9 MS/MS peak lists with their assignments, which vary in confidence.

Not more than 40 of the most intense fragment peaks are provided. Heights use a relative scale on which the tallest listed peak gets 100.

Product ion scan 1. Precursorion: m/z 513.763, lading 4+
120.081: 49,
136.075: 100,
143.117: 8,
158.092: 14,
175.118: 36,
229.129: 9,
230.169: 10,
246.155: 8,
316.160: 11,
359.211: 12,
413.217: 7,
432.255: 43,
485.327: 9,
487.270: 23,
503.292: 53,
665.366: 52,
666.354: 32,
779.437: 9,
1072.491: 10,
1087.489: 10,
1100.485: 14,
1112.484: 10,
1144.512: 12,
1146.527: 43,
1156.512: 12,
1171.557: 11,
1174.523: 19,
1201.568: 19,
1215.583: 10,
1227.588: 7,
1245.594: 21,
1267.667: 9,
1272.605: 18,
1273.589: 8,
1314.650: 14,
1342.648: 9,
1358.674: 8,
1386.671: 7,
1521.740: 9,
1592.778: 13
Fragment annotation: no assignments
Best candidate: none found

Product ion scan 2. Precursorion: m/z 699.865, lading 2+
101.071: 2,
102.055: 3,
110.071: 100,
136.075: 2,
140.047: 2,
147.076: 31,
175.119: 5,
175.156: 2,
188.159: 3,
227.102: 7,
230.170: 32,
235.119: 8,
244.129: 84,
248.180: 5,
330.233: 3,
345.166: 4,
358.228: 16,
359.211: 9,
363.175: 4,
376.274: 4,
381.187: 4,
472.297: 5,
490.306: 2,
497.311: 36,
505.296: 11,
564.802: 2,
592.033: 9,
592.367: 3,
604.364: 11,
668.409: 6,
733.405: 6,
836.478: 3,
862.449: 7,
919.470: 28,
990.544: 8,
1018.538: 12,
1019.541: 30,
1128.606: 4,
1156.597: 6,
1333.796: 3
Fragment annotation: [(101.07, "imm. Q"), (102.06, "imm. E"), (110.07, "imm. H"), (147.08, "y1"), (227.10, "y2-NH3"), (230.17, "whole tag"), (235.12, "int HP"), (244.13, "y2"), (330.23, "a1"), (358.23, "b1"), (363.18, "y3-H2O"), (381.19, "y3"), (505.30, "b2"), (604.36, "b3"), (733.41, "b4"), (862.45, "b5"), (919.47, "b6"), (990.54, "a7"), (1018.54, "b7")]
Best candidate: [+229.1629]-QFVEEGVHPQ
P(correct): 0.99
Formula: C60[13C]4H96N15[15N]O19 | Bonds covered: 9 of 9

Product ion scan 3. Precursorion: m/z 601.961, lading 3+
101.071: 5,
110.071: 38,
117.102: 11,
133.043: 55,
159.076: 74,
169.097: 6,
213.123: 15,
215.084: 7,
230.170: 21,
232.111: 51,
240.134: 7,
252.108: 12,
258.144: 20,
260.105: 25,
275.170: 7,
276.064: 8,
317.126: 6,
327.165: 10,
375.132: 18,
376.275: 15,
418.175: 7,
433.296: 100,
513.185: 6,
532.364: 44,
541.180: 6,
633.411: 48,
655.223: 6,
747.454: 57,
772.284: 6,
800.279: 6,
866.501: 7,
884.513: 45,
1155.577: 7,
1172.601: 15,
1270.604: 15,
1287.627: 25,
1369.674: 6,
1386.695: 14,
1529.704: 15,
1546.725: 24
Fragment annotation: [(101.07, "imm. Q"), (110.07, "imm. H"), (133.04, "imm. C(cam)"), (159.08, "b2"), (230.17, "whole tag"), (232.11, "int VC[+57.0215]-CO"), (240.13, "b3-H2O"), (252.11, "int HN"), (258.14, "b3"), (260.11, "int VC[+57.0215]"), (276.06, "int DC[+57.0215]"), (317.13, "int GVC[+57.0215]"), (375.13, "int C[+57.0215]VD"), (376.28, "y1"), (418.18, "b4"), (433.30, "y2"), (532.36, "y3"), (541.18, "int DC[+57.0215]QH"), (633.41, "y4"), (747.45, "y5"), (866.50, "y6-H2O"), (884.51, "y6"), (1155.58, "y8-NH3"), (1172.60, "y8"), (1270.60, "y9-NH3"), (1287.63, "y9"), (1369.67, "y10-NH3"), (1386.70, "y10"), (1529.70, "y11-NH3"), (1546.73, "y11")]
Best candidate: TGVC[+57.0215]VDC[+57.0215]QHNTVGK[+229.1629]
P(correct): 0.99
Formula: C70[13C]4H123N22[15N]O25S2 | Bonds covered: 11 of 13

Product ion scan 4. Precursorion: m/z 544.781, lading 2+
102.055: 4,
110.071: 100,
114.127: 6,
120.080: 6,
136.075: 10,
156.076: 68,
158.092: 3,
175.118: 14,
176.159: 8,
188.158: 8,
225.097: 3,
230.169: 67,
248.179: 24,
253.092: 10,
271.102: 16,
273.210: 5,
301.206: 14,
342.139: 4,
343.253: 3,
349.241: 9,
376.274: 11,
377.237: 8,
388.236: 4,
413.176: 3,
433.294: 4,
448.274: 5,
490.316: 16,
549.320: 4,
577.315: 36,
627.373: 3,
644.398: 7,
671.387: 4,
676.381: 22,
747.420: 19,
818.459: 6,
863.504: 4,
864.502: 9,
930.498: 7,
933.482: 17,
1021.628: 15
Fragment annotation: [(102.06, "imm. E"), (110.07, "imm. H"), (120.08, "imm. F"), (156.08, "y1"), (230.17, "whole tag"), (253.09, "y2-H2O"), (271.10, "y2"), (273.21, "a1"), (301.21, "b1"), (342.14, "y3"), (413.18, "y4"), (448.27, "b2"), (549.32, "a3"), (577.32, "b3"), (676.38, "b4"), (747.42, "b5"), (818.46, "b6"), (933.48, "b7")]
Best candidate: [+229.1629]-AFEVAADH
P(correct): 0.99
Formula: C46[13C]4H74N11[15N]O15 | Bonds covered: 7 of 7

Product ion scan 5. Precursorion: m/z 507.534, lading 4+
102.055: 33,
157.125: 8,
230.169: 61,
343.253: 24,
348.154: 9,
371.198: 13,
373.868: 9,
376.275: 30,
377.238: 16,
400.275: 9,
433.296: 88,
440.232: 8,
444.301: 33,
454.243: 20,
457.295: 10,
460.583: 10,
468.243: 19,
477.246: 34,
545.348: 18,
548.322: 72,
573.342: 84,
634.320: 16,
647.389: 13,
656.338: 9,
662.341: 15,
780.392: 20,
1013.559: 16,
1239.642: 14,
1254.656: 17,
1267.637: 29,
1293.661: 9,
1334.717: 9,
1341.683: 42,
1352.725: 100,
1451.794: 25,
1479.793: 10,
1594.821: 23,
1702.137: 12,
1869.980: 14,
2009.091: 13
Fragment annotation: no assignments
Best candidate: no confident match

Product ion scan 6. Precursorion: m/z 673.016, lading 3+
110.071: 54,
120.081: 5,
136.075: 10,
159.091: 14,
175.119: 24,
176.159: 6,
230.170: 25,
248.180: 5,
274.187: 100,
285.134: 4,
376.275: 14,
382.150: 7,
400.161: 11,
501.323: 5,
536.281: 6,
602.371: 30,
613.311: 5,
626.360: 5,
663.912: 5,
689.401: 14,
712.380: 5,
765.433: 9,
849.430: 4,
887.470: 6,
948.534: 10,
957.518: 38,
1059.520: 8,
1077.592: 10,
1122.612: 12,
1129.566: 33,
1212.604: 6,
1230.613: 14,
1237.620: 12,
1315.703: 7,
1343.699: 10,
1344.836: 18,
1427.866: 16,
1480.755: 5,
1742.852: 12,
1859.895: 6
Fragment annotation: [(110.07, "imm. H"), (120.08, "imm. F"), (175.12, "y1"), (230.17, "whole tag"), (274.19, "y2"), (285.13, "int HF"), (400.16, "int HFD"), (536.28, "y4"), (613.31, "b3-NH3"), (712.38, "b4-NH3"), (887.47, "y7"), (957.52, "b6"), (1059.52, "y9"), (1129.57, "b8"), (1212.60, "b9-H2O"), (1230.61, "b9"), (1315.70, "a10"), (1343.70, "b10"), (1480.76, "b11"), (1742.85, "b13")]
Best candidate: [+229.1629]-DREVLDGDTIHFDVR via the M+1 peak
P(correct): 0.99
Formula: C84[13C]4H139N24[15N]O29 | Bonds covered: 7 of 14

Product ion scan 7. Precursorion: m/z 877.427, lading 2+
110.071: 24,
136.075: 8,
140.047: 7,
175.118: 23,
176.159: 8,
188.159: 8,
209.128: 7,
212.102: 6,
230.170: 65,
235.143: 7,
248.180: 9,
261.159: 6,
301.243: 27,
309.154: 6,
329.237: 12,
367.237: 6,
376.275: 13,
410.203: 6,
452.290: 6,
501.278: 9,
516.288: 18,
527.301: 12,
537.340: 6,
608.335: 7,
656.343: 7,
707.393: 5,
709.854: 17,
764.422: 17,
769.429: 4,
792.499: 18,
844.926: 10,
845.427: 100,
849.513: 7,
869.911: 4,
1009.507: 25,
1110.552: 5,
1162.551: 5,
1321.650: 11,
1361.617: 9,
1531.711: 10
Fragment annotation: [(175.12, "y1"), (230.17, "whole tag"), (301.24, "a1"), (329.24, "b1"), (516.29, "y4"), (527.30, "b3-CH4SO"), (656.34, "b4-CH4SO"), (769.43, "b5-CH4SO"), (844.93, "p-CH4SO++"), (845.43, "p-CH4SO++ M+1"), (1162.55, "y10")]
Best candidate: [+229.1629]-VM[+15.9949]DELASMDNNIR via the M+1 peak
P(correct): 0.65
Alternative assignments: none of these (0.35)

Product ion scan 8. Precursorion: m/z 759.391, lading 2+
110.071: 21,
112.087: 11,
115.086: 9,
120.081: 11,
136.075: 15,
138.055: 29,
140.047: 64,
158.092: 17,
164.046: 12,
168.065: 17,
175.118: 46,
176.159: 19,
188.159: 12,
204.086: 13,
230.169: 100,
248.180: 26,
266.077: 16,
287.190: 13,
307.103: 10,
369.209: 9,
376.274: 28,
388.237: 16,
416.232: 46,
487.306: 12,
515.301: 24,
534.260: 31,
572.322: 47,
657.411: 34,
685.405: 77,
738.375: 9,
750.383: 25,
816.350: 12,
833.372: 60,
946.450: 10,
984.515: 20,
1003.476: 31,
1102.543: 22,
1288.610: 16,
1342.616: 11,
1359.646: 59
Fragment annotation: [(112.09, "imm. R-NH3"), (158.09, "y1-NH3"), (175.12, "y1"), (230.17, "whole tag"), (287.19, "b1"), (388.24, "a2"), (416.23, "b2"), (487.31, "a3"), (515.30, "b3"), (534.26, "y6"), (572.32, "b4"), (657.41, "a5"), (685.41, "b5"), (750.38, "p-H2O++"), (816.35, "y9-NH3"), (833.37, "y9"), (946.45, "y10"), (984.52, "b8"), (1003.48, "y11"), (1102.54, "y12")]
Best candidate: [+229.1629]-GEVGLP[+15.9949]GESGSAGR
P(correct): 0.70
Alternative assignments: none of these (0.30)

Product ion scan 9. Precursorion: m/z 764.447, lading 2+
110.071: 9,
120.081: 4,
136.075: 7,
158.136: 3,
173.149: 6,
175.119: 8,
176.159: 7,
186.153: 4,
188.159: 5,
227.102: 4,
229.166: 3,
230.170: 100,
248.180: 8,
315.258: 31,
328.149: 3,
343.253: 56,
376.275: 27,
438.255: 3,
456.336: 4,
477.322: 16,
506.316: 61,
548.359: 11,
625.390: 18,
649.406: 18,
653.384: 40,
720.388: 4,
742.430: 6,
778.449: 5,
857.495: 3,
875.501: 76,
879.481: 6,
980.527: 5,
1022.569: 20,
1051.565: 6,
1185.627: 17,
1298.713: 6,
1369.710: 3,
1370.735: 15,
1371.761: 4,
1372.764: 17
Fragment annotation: [(120.08, "imm. F"), (136.08, "imm. Y"), (227.10, "int PE"), (230.17, "whole tag"), (315.26, "a1"), (328.15, "int PET"), (343.25, "b1"), (376.28, "y1"), (438.26, "y6++"), (477.32, "y2"), (506.32, "b2"), (548.36, "y3"), (625.39, "a3"), (649.41, "y4"), (653.38, "b3"), (778.45, "y5"), (857.50, "y6-H2O"), (875.50, "y6"), (879.48, "b5"), (980.53, "b6"), (1022.57, "y7"), (1051.57, "b7"), (1185.63, "y8")]
Best candidate: [+229.1629]-LYFPETATK[+229.1629]
P(correct): 0.99
Formula: C67[13C]8H116N12[15N]2O19 | Bonds covered: 8 of 8

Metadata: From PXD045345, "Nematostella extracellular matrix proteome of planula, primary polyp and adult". In terms of species, the sample is from Nematostella vectensis. Enzymatic digestion was performed using trypsin. Instrument of acquisition: Q Exactive.